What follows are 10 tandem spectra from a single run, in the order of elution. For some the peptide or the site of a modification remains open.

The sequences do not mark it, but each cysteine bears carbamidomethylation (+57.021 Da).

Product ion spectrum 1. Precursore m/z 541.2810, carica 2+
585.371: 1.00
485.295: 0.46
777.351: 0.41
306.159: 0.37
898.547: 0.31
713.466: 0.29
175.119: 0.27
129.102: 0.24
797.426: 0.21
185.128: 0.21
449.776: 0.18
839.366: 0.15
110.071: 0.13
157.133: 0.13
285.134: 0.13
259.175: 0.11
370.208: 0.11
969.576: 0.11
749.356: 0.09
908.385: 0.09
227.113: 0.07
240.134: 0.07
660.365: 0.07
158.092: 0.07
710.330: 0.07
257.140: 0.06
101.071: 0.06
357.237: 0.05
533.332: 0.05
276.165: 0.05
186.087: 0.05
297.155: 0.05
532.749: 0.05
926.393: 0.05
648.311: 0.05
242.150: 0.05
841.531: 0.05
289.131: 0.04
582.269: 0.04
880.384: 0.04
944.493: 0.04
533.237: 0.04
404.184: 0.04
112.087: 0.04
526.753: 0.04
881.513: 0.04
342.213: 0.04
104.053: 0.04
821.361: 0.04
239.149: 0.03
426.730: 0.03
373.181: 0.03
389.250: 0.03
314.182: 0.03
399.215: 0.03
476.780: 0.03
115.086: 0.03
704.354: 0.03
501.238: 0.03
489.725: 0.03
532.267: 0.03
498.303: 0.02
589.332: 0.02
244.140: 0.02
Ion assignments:
* 110.071 = imm H
* 112.087 = imm R-NH3
* 158.092 = y1-NH3
* 175.119 = y1
* 257.140 = a2
* 285.134 = b2
* 399.215 = y7²⁺
* 404.184 = b3-H2O
* 589.332 = y5
* 660.365 = y6
* 797.426 = y7
* 944.493 = y8
Shortlist:
#1 HFHAALTER (85%)
Modifications: none; Molecular formula: C48H72N16O13; Calculated monoisotopic mass: 1080.5465 Da; Backbone bonds with an ion: 5 of 8; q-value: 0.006; Precursor neutral mass: 1080.547 Da
Another precursor seems to contribute: SREQFEMR, charge 2, m/z 541.75; its peaks: b2 244.140, y2 306.159, b3 373.181, b4 501.238, y4 582.269, b5 648.311, y5 710.330, b6 777.351, y6 839.366, b7 908.385

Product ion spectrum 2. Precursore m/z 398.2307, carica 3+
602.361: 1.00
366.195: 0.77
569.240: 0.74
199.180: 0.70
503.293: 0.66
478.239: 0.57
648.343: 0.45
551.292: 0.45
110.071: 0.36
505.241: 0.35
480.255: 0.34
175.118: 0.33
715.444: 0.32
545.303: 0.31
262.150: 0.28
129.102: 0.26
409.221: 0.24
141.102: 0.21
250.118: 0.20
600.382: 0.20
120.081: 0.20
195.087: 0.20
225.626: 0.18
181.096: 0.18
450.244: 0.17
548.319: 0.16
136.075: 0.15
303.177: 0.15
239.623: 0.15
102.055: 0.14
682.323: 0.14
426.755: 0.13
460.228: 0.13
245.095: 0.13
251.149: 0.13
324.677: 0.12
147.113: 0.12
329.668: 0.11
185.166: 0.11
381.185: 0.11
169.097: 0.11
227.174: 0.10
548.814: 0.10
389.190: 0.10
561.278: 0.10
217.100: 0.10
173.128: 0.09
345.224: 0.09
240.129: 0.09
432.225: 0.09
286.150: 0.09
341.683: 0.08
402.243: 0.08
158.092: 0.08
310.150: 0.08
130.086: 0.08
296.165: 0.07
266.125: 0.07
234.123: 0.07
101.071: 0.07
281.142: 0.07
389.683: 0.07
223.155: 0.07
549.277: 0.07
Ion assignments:
* 101.071 = imm Q
* 110.071 = imm H
* 141.102 = a2
* 158.092 = y1-NH3
* 169.097 = b2
* 175.118 = y1
* 239.623 = b5²⁺
* 286.150 = y2-NH3
* 296.165 = b6²⁺
* 303.177 = y2
* 310.150 = int(ATH)
* 381.185 = int(AATH)
* 402.243 = y3
* 426.755 = y7²⁺
* 450.244 = a5
* 460.228 = b5-H2O
* 478.239 = b5
* 503.293 = y4
* 548.319 = y10²⁺
* 602.361 = y5
* 715.444 = y6
Shortlist:
#1 PAATHIVTVQR (90%)
Modifications: none; Molecular formula: C52H89N17O15; Calculated monoisotopic mass: 1191.6724 Da; Backbone bonds with an ion: 9 of 10; Precursor neutral mass: 1191.670 Da
Another precursor seems to contribute: M(ox)PAAFSR, charge 2, m/z 398.19; its peaks: b2 245.095, y2 262.150, y3 409.221, y4 480.255, y5 551.292, y6 648.343

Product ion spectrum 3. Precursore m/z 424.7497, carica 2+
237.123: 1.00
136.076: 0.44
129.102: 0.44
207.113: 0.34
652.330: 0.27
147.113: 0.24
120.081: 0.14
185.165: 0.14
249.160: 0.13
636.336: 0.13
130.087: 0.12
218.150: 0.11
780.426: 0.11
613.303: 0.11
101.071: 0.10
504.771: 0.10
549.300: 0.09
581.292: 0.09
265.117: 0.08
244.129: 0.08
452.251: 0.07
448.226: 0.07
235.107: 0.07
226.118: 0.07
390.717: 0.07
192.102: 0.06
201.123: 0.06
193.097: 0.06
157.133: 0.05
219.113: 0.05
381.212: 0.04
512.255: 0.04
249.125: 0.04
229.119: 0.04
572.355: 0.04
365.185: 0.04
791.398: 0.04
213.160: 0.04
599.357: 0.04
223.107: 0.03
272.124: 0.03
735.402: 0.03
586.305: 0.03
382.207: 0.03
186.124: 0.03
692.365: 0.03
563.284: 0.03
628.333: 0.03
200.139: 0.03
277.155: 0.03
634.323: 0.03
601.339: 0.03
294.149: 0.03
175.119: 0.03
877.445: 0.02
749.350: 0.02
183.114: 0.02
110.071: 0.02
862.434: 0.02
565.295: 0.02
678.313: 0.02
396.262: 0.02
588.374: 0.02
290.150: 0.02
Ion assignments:
* 120.081 = imm F
* 129.102 = y1-H2O
* 130.087 = y1-NH3
* 147.113 = y1
* 185.165 = a2
* 213.160 = b2
* 565.295 = y5
* 636.336 = y6
* 735.402 = y7
Shortlist:
#1 LVAFAAEK (55%)
#2 LVAFAEAK (10%)
These differ by one swap of neighbours.
Precursor neutral mass: 847.485 Da
Another precursor seems to contribute: TYLDKAEAYAK, charge 3, m/z 424.89; its peaks: y2 218.150, b2 265.117, y3 381.212, y4 452.251, y5 581.292, y6 652.330, b6 692.365, y7 780.426

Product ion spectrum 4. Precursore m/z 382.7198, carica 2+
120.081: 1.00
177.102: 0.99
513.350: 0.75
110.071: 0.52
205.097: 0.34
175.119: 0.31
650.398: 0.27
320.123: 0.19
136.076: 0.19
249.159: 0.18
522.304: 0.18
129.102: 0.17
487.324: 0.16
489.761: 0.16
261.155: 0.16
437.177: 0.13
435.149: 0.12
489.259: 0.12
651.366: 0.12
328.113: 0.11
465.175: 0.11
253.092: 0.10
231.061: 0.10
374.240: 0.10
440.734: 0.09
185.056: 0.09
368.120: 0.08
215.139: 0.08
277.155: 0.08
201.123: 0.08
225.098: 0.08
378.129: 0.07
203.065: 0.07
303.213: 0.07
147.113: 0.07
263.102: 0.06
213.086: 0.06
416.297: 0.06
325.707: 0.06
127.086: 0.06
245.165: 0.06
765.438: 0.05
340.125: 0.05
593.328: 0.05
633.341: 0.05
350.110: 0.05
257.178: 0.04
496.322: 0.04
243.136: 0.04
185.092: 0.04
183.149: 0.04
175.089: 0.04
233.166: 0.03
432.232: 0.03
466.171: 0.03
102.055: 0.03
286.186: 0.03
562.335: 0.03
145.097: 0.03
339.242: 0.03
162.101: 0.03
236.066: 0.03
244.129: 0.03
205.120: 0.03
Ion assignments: -
Shortlist: unassigned
Precursor neutral mass: 763.425 Da
Several fragments fit a peptide of similar m/z: GFDDLPDDHPLKR, charge 4, m/z 381.94; its peaks: y1 175.119, b2 205.097, y2 303.213, b3 320.123, y3 416.297, b4 435.149, y4 513.350, y6 765.438

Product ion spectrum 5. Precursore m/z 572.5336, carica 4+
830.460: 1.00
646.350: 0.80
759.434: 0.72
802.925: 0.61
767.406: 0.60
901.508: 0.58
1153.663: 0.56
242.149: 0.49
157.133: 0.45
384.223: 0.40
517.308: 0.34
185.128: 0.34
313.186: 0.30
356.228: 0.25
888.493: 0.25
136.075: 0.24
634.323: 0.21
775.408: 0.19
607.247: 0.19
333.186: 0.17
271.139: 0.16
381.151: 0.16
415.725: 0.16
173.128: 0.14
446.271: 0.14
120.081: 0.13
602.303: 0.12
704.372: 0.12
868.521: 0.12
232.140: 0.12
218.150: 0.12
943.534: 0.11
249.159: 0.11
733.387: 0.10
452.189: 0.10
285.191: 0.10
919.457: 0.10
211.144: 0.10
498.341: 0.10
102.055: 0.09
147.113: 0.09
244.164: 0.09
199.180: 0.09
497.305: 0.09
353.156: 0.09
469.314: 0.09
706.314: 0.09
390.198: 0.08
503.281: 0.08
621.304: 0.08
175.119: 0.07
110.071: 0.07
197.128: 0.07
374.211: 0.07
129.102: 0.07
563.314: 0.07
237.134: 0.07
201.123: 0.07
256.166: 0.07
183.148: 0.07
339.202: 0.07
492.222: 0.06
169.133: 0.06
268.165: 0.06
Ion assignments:
* 102.055 = imm E
* 110.071 = imm H
* 120.081 = imm F
* 175.119 = y1
* 232.140 = y2
* 237.134 = b2
* 492.222 = y4
* 607.247 = y5
* 706.314 = y6
Shortlist:
#1 HVICEKPLFGSIAEVDEMGR (80%)
Precursor neutral mass: 2286.105 Da
Another precursor seems to contribute: LAGEGHPIIPVMLGDAK, charge 3, m/z 573.32; its peaks: y1 147.113, b2 185.128, y2 218.150, b3 242.149, y4 390.198, y5 503.281, y6 634.323, y7 733.387, b8 775.408, b9 888.493, y11 1153.663

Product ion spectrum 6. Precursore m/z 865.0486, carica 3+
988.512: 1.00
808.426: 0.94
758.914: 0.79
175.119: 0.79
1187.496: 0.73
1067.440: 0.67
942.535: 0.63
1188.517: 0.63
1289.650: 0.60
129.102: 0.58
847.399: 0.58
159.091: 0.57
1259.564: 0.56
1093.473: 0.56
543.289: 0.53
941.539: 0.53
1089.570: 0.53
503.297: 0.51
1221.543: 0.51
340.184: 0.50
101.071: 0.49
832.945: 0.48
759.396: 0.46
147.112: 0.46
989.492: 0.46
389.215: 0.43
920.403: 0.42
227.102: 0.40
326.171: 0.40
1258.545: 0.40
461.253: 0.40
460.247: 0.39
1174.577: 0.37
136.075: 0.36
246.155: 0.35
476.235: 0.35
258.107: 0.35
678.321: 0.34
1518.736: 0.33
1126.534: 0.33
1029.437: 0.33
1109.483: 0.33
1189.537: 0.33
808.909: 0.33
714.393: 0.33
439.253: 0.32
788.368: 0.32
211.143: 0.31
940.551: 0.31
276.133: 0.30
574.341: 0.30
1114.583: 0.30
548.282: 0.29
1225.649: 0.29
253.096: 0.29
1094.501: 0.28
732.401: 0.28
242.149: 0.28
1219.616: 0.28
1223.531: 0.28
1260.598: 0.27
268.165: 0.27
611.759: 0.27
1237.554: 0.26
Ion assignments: -
Shortlist: no reliable match
Precursor neutral mass: 2592.124 Da

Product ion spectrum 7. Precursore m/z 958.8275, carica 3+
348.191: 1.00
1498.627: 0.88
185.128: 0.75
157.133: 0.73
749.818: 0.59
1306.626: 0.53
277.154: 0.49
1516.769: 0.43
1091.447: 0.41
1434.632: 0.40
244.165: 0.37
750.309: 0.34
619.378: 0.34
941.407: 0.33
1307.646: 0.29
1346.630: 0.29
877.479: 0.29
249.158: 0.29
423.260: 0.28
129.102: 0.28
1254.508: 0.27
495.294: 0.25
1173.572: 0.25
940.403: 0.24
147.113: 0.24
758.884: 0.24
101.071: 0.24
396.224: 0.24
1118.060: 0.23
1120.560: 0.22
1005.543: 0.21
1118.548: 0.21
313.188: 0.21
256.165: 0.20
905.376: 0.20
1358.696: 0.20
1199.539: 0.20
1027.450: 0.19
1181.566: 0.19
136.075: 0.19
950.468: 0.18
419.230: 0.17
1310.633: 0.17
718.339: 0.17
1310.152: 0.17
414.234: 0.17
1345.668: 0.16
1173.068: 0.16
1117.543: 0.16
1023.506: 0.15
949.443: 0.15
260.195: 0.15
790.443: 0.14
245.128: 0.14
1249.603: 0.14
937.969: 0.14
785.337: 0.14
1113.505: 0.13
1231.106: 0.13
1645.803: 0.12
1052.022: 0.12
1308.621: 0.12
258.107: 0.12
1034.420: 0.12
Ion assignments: -
Shortlist: no confident match
Precursor neutral mass: 2873.461 Da

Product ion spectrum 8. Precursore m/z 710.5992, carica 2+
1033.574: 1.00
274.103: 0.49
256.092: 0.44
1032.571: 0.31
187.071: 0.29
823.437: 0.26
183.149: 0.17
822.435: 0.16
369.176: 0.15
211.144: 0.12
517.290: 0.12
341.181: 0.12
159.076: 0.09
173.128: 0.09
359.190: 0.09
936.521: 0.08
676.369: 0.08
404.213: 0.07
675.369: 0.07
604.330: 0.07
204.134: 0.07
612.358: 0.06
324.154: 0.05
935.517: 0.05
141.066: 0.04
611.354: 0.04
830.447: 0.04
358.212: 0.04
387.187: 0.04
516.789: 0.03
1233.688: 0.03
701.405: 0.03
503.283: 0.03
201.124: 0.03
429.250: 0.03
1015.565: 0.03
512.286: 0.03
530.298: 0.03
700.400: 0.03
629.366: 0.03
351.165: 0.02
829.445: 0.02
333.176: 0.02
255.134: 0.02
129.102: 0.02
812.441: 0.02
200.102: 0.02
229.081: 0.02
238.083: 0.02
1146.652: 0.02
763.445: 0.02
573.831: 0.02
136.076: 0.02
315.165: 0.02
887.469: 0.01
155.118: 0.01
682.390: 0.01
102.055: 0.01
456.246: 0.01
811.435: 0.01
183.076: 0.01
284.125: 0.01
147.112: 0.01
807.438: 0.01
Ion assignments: -
Shortlist: no reliable match
Precursor neutral mass: 1419.184 Da
Several fragments fit a peptide of similar m/z: GESLPIFATVAEGK, charge 2, m/z 709.88; its peaks: y1 147.112, b2 187.071, y2 204.134, b3 274.103, y3 333.176, b4 387.187, y4 404.213, y5 503.283, y6 604.330, y7 675.369, y8 822.435, y9 935.517, y10 1032.571

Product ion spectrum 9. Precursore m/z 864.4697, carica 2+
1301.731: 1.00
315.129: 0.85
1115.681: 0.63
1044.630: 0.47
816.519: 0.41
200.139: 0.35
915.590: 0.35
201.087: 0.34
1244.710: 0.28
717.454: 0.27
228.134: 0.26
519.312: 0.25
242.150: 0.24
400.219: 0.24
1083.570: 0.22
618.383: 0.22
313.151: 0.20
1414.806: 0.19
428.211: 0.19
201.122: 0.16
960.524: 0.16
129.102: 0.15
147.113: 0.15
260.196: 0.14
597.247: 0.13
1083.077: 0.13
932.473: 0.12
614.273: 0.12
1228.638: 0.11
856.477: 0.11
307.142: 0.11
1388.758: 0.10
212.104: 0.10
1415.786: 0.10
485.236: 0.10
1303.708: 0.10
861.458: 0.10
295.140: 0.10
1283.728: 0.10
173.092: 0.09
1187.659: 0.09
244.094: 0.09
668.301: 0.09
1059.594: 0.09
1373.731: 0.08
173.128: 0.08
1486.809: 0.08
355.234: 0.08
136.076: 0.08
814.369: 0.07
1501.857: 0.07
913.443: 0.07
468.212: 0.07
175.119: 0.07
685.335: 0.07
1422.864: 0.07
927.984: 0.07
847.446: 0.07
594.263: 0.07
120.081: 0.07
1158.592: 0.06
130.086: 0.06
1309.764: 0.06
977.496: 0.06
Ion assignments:
* 120.081 = imm F
* 175.119 = y1
* 242.150 = b2
* 355.234 = b3
* 861.458 = y7
* 960.524 = y8
* 1059.594 = y9
* 1187.659 = y11
* 1486.809 = y14
Shortlist:
#1 LQLADGAVVNVQTFPR (80%)
Precursor neutral mass: 1726.925 Da

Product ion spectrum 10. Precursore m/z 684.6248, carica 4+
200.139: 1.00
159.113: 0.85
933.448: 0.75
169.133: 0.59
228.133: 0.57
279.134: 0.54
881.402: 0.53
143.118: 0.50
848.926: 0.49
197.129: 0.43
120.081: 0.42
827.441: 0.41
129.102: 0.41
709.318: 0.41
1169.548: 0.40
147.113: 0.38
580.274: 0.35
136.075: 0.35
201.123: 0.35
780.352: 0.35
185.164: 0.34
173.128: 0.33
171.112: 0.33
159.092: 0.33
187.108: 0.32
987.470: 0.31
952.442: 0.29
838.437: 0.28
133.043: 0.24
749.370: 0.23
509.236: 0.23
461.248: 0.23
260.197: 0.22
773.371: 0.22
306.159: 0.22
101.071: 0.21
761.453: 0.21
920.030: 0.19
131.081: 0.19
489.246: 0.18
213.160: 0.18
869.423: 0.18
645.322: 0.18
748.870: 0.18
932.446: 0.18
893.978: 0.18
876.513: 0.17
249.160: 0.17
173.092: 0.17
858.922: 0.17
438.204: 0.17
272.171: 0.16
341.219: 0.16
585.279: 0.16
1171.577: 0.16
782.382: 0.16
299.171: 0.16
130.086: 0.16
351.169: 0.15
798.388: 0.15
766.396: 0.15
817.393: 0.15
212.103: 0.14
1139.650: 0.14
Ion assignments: -
Shortlist: no reliable match
Precursor neutral mass: 2734.470 Da

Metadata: Digestion was done with trypsin. MS instrument: Orbitrap Exploris 480 | fragmentation: HCD.